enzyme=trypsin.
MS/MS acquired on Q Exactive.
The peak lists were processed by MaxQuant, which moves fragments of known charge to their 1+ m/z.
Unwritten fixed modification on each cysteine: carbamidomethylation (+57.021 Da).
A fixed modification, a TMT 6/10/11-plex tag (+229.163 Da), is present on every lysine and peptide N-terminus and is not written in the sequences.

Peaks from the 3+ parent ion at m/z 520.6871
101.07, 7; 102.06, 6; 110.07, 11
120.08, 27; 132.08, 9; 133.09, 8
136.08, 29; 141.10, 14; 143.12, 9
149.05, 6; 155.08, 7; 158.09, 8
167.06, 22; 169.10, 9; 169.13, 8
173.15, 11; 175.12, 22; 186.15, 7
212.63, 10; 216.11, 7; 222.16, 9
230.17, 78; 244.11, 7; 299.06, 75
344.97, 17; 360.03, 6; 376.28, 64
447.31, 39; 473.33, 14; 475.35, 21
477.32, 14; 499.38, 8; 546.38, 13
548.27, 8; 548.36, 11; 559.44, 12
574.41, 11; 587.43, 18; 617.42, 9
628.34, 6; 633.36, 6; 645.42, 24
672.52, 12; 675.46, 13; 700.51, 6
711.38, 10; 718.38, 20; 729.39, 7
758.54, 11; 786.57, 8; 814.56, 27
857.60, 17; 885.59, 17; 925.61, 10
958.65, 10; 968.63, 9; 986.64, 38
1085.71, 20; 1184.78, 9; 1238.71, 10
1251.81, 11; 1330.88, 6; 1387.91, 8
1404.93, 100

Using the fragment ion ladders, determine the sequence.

The precursor m/z of 520.6871 at charge 3+ translates to a neutral mass of 1559.039 Da.

y ions read from the C-terminal end; the starting point is water plus a proton (19.018):
y1 376.28: +357.26 = K(+229.16)
y2 475.35: +99.07 = V
y3 574.41: +99.06 = V
y4 675.46: +101.05 = T
Delta (MH+ - last y): 884.59 = residues left unassigned

b series (read from the N-terminus; start 1.007, a proton):
b1 587.43: +586.42 = K(+229.16) with the terminal +229.16
b2 700.51: +113.08 = L/I
b3 814.56: +114.05 = N
b4 885.59: +71.03 = A
b5 986.64: +101.05 = T
b6 1085.71: +99.07 = V
b7 1184.78: +99.07 = V
The last b ion falls 357.26 short of MH+ minus water, which corresponds to K(+229.16)

The matched peptide is KLNATVVK, calculated mass 1559.038 Da. Note that the steps do not separate L from I.

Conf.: 0.99
What each peak is: 376.28 is y1, 475.35 is y2, 574.41 is y3, 675.46 is y4, 587.43 is b1, 700.51 is b2, 814.56 is b3, 885.59 is b4, 986.64 is b5, 1085.71 is b6, 1184.78 is b7, 968.63 is b5-18, 559.44 is a1, 672.52 is a2, 786.57 is a3, 857.60 is a4, 958.65 is a5, 230.17 is intact tag